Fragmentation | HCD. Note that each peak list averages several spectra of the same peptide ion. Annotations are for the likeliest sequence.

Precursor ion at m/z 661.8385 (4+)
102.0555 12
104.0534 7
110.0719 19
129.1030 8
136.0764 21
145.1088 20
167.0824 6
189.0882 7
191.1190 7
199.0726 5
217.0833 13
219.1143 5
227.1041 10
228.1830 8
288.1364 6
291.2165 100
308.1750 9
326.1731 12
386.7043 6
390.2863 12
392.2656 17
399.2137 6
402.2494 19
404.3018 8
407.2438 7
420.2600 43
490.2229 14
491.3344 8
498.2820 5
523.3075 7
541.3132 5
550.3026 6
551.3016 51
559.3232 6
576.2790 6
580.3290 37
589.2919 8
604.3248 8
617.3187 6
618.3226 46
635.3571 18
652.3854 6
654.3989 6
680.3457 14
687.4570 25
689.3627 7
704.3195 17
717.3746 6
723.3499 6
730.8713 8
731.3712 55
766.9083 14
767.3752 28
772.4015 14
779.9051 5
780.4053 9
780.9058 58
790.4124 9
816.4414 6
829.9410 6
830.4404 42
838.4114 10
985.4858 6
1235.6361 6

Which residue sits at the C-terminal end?
Lysine, i.e. K.

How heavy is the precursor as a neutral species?
The calculation (m/z − 1.00728) × 4 returns 2643.325 Da.

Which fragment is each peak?
y1 +K[iTRAQ4plex] = 291.2165 | y2 +E = 420.2600 | y3 +M = 551.3016 | y4 +E = 680.3457 | y5 +S = 767.3752 | y6 +A = 838.4114 | y7 +F = 985.4858 | b3 +[iTRAQ4plex]-ANC[Carbamidomethyl] = 490.2229 | b4 +V = 589.2919 | b5 +D = 704.3195 | b9 = 1235.6361 | b9++ = 618.3226 | b11++ +PE = 731.3712 | b12++ +V = 780.9058 | b13++ +V = 830.4404 | y2-H2O = 402.2494 | internal ST = 189.0882 | internal FA-CO = 191.1190 | internal SE-H2O = 199.0726 | internal SE = 217.0833 | internal FA = 219.1143 | internal PE = 227.1041 | internal PEV = 326.1731 | imm. E = 102.0555 | imm. M = 104.0534 | tag ion = 145.1088

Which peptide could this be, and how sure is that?
[iTRAQ4plex]-ANC[Carbamidomethyl]VDSTAK[iTRAQ4plex]PEVVFASEMEK[iTRAQ4plex]
Assignment confidence: 99%

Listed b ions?
b3, b4, b5, b9, b11, b12 and b13.